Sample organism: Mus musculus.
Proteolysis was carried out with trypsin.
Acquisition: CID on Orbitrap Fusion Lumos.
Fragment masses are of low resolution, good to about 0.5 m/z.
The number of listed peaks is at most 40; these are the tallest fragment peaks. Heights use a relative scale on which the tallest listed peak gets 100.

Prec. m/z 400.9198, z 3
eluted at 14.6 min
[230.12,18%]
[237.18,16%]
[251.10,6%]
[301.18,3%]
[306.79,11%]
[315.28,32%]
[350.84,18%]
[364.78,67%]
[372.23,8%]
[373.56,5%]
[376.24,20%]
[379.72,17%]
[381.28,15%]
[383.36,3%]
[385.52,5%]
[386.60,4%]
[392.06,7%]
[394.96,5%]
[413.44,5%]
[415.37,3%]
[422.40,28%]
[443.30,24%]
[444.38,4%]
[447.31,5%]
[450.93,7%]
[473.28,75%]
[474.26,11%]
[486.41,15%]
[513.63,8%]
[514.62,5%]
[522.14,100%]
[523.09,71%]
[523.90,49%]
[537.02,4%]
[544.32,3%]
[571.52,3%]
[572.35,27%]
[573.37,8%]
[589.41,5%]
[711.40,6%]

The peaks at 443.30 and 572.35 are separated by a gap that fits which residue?
The residue matching the gap of 129.05 is glutamate (E), residue mass 129.04.

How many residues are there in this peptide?
Residues: 7.

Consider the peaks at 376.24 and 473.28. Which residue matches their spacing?
The match is proline (P): gap 97.04, residue mass 97.05.

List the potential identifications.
{"(+229.16)-AAAERPK(+229.16)": "99%"}

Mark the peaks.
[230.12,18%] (?)
[237.18,16%] (y2++)
[251.10,6%] (?)
[301.18,3%] (b1)
[306.79,11%] (?)
[315.28,32%] (y3++)
[350.84,18%] (?)
[364.78,67%] (b5++)
[372.23,8%] (b2)
[373.56,5%] (?)
[376.24,20%] (y1)
[379.72,17%] (y4++)
[381.28,15%] (?)
[383.36,3%] (?)
[385.52,5%] (?)
[386.60,4%] (?)
[392.06,7%] (?)
[394.96,5%] (?)
[413.44,5%] (b6++)
[415.37,3%] (?)
[422.40,28%] (?)
[443.30,24%] (b3)
[444.38,4%] (b3 13C)
[447.31,5%] (?)
[450.93,7%] (y6++)
[473.28,75%] (y2)
[474.26,11%] (y2 13C)
[486.41,15%] (?)
[513.63,8%] (?)
[514.62,5%] (?)
[522.14,100%] (?)
[523.09,71%] (?)
[523.90,49%] (?)
[537.02,4%] (?)
[544.32,3%] (?)
[571.52,3%] (?)
[572.35,27%] (b4)
[573.37,8%] (b4 13C)
[589.41,5%] (?)
[711.40,6%] (b5-NH3)

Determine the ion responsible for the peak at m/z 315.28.
m/z: 315.28 | Ion: y3++ | Description: the last 3 residues (RPK), charge 2+

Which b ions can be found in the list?
b1, b2, b3, b4, b5 and b6.

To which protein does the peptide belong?
DNA topoisomerase 2-beta (Top2b, Q64511), residues 1351 to 1357.

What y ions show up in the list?
y1, y2, y3, y4 and y6.